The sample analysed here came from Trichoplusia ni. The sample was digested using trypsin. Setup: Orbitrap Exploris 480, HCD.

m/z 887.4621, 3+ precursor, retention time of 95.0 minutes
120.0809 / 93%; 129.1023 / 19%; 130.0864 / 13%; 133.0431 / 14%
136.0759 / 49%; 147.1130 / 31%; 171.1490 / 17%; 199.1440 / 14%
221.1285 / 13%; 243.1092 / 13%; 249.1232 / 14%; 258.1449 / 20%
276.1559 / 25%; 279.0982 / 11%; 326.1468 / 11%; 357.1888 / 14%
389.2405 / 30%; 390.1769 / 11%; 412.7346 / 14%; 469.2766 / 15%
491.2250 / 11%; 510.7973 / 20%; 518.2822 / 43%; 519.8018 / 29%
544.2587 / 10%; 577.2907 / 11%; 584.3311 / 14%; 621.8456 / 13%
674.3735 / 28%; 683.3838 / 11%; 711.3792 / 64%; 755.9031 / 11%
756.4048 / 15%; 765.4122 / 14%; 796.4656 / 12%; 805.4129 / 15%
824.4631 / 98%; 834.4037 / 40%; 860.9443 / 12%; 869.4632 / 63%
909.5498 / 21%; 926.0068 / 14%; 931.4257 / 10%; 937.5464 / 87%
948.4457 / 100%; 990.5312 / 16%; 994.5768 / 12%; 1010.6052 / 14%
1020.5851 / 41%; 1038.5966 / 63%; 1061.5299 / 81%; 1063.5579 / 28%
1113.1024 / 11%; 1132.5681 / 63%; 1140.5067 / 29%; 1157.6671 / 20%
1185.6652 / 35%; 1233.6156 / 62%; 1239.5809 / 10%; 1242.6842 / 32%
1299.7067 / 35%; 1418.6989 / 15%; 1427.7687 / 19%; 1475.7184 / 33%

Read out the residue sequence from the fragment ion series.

Precursor: m/z 887.4621; charge: 3+; neutral mass: 2659.364 Da.

Series: y; read from: C-terminus; start: water plus a proton (19.018):
y1 147.1130: +128.0952 = K
y2 276.1559: +129.0429 = E
y3 389.2405: +113.0846 = L/I
y4 518.2822: +129.0417 = E
y? 674.3735: +156.0913 = a gap that may be R, or G + V (this step gives no order)
y? 834.4037: +160.0302 = C(+57.02)
y? 948.4457: +114.0420 = N
y? 1061.5299: +113.0842 = L/I
y? 1132.5681: +71.0382 = A
y? 1233.6156: +101.0475 = T
y? 1418.6989: +185.0833 = a gap that may be A + N, or G + Q (this step gives no order)
y? 1475.7184: +57.0195 = G
Taking the last y ion from MH+ leaves 1184.65 = a gap (residues unknown)

Here is the b series, read from the N-terminus and starting from a proton (1.007):
b? 357.1888: +356.1815 = a gap (residues unknown)
b? 711.3792: +354.1904 = a gap (residues unknown)
b? 824.4631: +113.0839 = L/I
b? 937.5464: +113.0833 = L/I
b? 1038.5966: +101.0502 = T
b? 1185.6652: +147.0686 = F
b? 1242.6842: +57.0190 = G
b? 1299.7067: +57.0225 = G
b? 1427.7687: +128.0620 = Q

So far the sequence reads [gap 356.1815][gap 354.1904]LLTFGGQTALNC[+57.0215][gap 156.0913]ELEK, with masses in place of the unread parts. I and L are not distinguished.

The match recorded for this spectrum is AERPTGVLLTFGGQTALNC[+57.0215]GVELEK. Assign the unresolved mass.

356.1815: AER, 356.181 by calculation
354.1904: PTGV, 354.190 by calculation
156.0913: GV, 156.090 by calculation
Peptide mass: 2659.364 Da (calculated).

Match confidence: 0.99
What each peak is: imm(F) at 120.08, y1-H2O at 129.10, y1-NH3 at 130.09, imm(C(cam)) at 133.04, y1 at 147.11, int. TF-CO at 221.13, int. GGQ at 243.11, int. TF at 249.12, y2-H2O at 258.14, y2 at 276.16, b3 at 357.19, y3 at 389.24, int. FGGQ at 390.18, b8^2 at 412.73, b9^2 at 469.28, b10-H2O^2 at 510.80, y4 at 518.28, b10^2 at 519.80, b11-H2O^2 at 584.33, b12^2 at 621.85, y6 at 674.37, a7 at 683.38, b7 at 711.38, b15-H2O^2 at 755.90, b15-H2O^2 isotope at 756.40, a8 at 796.47, b8 at 824.46, y7 at 834.40, a9 at 909.55, y8-NH3 at 931.43, b9 at 937.55, y8 at 948.45, a10 at 1010.61, b10-H2O at 1020.59, b10 at 1038.60, y9 at 1061.53, y10 at 1132.57, a11 at 1157.67, b11 at 1185.67, y11 at 1233.62, b12 at 1242.68, b13 at 1299.71, y13 at 1418.70, b14 at 1427.77, y14 at 1475.72